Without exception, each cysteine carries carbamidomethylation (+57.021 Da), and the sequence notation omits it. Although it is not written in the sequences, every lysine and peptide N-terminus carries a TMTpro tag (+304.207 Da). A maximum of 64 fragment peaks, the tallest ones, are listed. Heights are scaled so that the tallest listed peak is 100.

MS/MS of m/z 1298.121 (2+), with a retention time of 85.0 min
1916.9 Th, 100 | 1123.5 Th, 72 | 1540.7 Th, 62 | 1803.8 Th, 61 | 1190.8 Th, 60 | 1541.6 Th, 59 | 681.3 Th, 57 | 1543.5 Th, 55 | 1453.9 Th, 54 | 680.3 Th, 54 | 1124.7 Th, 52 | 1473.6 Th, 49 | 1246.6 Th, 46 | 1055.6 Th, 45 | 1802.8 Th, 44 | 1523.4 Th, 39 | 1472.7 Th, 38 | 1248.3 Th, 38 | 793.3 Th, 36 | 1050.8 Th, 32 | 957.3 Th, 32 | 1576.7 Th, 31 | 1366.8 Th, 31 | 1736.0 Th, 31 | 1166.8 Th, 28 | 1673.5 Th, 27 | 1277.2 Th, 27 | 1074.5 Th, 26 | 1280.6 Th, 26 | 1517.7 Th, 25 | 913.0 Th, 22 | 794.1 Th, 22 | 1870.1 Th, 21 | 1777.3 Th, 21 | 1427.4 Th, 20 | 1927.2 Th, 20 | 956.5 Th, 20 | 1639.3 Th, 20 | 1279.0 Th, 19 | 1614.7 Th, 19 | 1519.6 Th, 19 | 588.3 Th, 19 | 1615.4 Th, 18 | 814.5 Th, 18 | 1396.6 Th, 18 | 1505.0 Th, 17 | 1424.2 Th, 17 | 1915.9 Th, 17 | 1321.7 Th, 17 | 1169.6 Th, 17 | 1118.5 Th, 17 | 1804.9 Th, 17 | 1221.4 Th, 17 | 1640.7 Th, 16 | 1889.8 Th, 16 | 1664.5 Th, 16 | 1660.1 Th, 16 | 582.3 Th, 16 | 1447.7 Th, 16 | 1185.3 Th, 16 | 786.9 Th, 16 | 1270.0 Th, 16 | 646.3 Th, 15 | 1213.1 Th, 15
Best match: EMDIYVSSQDAAFTQEMVAR
Assignment confidence: 90%
Also possible: none close
Mods: only the fixed ones; Formula: C105[13C]7H176N26[15N]2O38S2; Share of listed intensity explained: 39%; Backbone bonds with an ion: 9 of 19; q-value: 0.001; Neutral mass: 2594.227 Da; Residues the ladder does not order: E1-D3, Q9-D10, F13-R20
Peak identities: 1123.5 [y10] | 1366.8 [y12] | 1453.9 [y13] | 1540.7 [y14] | 1802.8 [y16] | 1915.9 [y17] | 680.3 [b3] | 793.3 [b4] | 956.5 [b5] | 1055.6 [b6] | 1472.7 [b10] | 1543.5 [b11] | 1614.7 [b12] | 588.3 [y5-NH3] | 794.1 [b4 iso1] | 1124.7 [y10 iso1] | 1541.6 [y14 iso1] | 1803.8 [y16 iso1]

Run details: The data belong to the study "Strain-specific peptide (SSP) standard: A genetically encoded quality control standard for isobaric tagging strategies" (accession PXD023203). Sample: Mus musculus. Sample details: material: liver; mixed channels: liver from 8 mouse strains (129S1/SvImJ, A/J, C57BL/6J, CAST/EiJ, NOD/ShiLtJ, NZO/HlLtJ, PWK/PhJ, WSB/EiJ). Proteolysis: trypsin. Spectra were acquired by CID fragmentation; the instrument was Orbitrap Eclipse. Fragment masses are of low resolution, good to about 0.5 m/z.